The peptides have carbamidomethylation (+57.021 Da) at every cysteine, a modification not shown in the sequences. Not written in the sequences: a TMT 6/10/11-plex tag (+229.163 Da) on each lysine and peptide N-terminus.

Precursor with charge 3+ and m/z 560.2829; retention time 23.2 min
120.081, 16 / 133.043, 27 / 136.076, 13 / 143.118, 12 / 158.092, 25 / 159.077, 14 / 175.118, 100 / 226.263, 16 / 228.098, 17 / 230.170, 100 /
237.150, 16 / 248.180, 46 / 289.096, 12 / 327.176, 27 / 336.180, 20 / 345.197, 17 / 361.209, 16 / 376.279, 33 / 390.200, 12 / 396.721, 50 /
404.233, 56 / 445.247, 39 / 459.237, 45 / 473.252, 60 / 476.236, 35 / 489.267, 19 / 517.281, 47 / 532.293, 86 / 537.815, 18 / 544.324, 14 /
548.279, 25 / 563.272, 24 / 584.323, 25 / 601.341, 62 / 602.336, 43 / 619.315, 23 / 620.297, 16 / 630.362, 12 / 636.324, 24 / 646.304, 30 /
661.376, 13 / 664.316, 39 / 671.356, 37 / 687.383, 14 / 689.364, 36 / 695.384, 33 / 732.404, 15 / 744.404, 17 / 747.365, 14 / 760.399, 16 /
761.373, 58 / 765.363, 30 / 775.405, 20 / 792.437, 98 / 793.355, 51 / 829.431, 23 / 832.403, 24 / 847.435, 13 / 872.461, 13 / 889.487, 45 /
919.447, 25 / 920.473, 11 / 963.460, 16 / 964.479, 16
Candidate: SSPTSASACGAQGLR - confident
Chemical formula: C64[13C]4H116N21[15N]O25S | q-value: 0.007
Annotation:
133.043	imm. C(cam)
158.092	y1-NH3
175.118	y1
230.170	cleaved tag
289.096	internal ACG
404.233	b2
544.324	y5
584.323	b4-H2O
601.341	y6
602.336	b4
661.376	a5
671.356	b5-H2O
689.364	b5
732.404	a6
760.399	b6
761.373	y7
829.431	b7-H2O
832.403	y8
847.435	b7
919.447	y9

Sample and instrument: The biological material was derived from Homo sapiens. Experimental condition: strain: SaOS-2; material: osteosarcoma cells; tmt mix: MST4 overexpression and empty vector control, three replicates each. The protease used was trypsin. Instrument: Orbitrap Fusion; fragmentation: HCD.